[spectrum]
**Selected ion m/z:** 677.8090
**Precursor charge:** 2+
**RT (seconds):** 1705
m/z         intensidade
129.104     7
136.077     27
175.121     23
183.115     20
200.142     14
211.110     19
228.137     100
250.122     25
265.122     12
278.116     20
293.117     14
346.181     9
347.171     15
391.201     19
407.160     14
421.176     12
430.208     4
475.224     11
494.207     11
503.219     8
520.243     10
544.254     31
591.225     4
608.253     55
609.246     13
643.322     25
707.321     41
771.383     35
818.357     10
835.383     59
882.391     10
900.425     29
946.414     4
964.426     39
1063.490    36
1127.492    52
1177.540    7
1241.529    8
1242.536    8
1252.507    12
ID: INYEQVNM(ox)GDR
Estimated confidence: firm
Formula: C55H87N17O21S
Calculated mass: 1353.5983 Da
Explained intensity: 91%
Cleavages seen: 9 of 10
Protein: Leucine carboxyl methyltransferase 1 (LCMT1, Q9UIC8)
Location: 226-236
Species: Homo sapiens
Fragment matches:
136.077: immonium Y
175.121: y1
200.142: a2
211.110: b2-NH3
228.137: b2
250.122: NY-CO internal
265.122: YE-CO internal
278.116: NY internal
293.117: YE internal
347.171: y3
391.201: b3
407.160: NYE internal
421.176: YEQ internal
430.208: y4-CH4SO
494.207: y4
503.219: b4-NH3
520.243: b4
544.254: y5-CH4SO
591.225: y5-NH3
608.253: y5
643.322: y6-CH4SO
707.321: y6
771.383: y7-CH4SO
818.357: y7-NH3
835.383: y7
900.425: y8-CH4SO
946.414: y8-H2O
964.426: y8
1063.490: y9-CH4SO
1127.492: y9
1177.540: y10-CH4SO
1241.529: y10
1242.536: y10 13C

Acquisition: Organism of origin: Homo sapiens. For these spectra the fragmentation method was HCD.